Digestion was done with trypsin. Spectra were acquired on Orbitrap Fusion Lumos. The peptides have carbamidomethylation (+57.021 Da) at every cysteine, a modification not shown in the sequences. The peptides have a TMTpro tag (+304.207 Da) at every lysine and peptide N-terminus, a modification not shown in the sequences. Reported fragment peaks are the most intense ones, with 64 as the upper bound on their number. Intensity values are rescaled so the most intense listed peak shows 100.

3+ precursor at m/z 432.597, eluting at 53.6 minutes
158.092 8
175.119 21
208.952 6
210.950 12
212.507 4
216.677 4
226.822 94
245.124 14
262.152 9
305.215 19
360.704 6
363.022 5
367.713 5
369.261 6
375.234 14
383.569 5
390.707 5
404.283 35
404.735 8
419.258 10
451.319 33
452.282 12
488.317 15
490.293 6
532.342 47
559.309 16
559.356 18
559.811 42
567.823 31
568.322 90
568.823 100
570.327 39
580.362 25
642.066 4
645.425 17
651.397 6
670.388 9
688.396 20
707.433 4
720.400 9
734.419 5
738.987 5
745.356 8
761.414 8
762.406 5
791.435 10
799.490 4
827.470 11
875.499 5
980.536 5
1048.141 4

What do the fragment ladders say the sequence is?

The precursor at m/z 432.597, charge 3+, has a neutral mass of 1294.769 Da.

y series, read from the C-terminus, beginning at water plus a proton (19.018):
y1 175.119: +156.101 = R
y2 262.152: +87.033 = S
y3 375.234: +113.082 = L/I
y4 488.317: +113.083 = L/I
y5 559.356: +71.039 = A
y6 688.396: +129.040 = E
From the last y ion up to MH+: 607.38 = possibly F + R, after taking off the terminal +304.21

From these steps alone: <607.38>EALLSR. L is written for L/I.

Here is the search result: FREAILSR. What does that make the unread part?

607.38: [+304.2071]-FR, 607.377 by calculation
The peptide's calculated mass is 1294.768 Da.

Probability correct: 99%
Identified fragments:
| m/z | ion |
|---|---|
| 175.119 | y(1) |
| 262.152 | y(2) |
| 375.234 | y(3) |
| 488.317 | y(4) |
| 559.356 | y(5) |
| 688.396 | y(6) |
| 452.282 | b(1) |
| 404.735 | b(4) 2+ |
| 158.092 | y(1)-NH3 |
| 245.124 | y(2)-NH3 |
| 670.388 | y(6)-H2O |
| 827.470 | y(7)-NH3 |
| 720.400 | b(3)-NH3 |
| 360.704 | b(3)-NH3 2+ |
| 791.435 | b(4)-NH3 |
| 305.215 | intact tag |